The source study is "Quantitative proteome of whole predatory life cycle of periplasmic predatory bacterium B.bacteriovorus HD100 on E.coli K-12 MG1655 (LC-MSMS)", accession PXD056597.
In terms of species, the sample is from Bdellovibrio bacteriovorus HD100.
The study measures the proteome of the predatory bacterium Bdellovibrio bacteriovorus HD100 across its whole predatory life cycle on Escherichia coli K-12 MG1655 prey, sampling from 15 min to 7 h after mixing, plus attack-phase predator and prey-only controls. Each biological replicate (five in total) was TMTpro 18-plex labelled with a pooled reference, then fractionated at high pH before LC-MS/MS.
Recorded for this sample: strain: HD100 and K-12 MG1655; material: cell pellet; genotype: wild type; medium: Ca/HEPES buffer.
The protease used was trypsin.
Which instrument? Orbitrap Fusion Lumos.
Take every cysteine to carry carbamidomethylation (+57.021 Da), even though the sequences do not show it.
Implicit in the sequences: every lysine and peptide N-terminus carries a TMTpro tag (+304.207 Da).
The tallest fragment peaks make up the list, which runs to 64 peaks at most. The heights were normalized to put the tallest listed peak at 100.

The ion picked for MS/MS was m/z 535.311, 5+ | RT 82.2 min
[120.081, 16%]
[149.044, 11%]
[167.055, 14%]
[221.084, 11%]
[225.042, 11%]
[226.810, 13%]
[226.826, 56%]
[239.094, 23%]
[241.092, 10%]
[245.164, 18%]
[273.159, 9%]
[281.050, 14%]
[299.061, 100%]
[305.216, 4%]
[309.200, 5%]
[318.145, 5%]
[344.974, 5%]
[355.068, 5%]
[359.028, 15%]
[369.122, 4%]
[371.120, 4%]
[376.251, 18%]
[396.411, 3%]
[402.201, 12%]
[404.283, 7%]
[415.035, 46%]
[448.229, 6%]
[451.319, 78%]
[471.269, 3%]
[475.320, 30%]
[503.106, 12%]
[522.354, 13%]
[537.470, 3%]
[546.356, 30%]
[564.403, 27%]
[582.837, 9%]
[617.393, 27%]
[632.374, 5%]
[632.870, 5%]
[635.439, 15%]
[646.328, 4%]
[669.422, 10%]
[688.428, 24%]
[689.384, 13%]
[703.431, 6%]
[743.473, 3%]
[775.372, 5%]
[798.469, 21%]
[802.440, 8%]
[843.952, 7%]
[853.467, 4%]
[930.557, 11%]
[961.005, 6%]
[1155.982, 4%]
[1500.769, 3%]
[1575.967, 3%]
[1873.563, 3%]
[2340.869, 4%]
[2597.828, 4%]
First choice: AVAAAIEPHVNPETFSVALK 99%
PTMs: only the fixed ones; Elemental formula: C110[13C]14H200N26[15N]4O34; Backbone bonds with an ion: 12 of 19; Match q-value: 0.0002; Source protein: Glutamine--fructose-6-phosphate aminotransferase [isomerizing] (glmS, Q6MHW0); Taxon: Bdellovibrio bacteriovorus; Precursor neutral mass: 2671.519 Da
Marked peaks:
451.32 y1+
564.40 y2+
635.44 y3+
376.25 b1+
475.32 b2+
546.36 b3+
617.39 b4+
688.43 b5+
930.56 b7+
582.84 b9++
632.37 b10++
802.44 b13++
843.95 b14-H2O++
961.01 b16-H2O++
448.23 internal-PHVN
120.08 F immonium
305.22 intact tag
632.87 b10++ iso1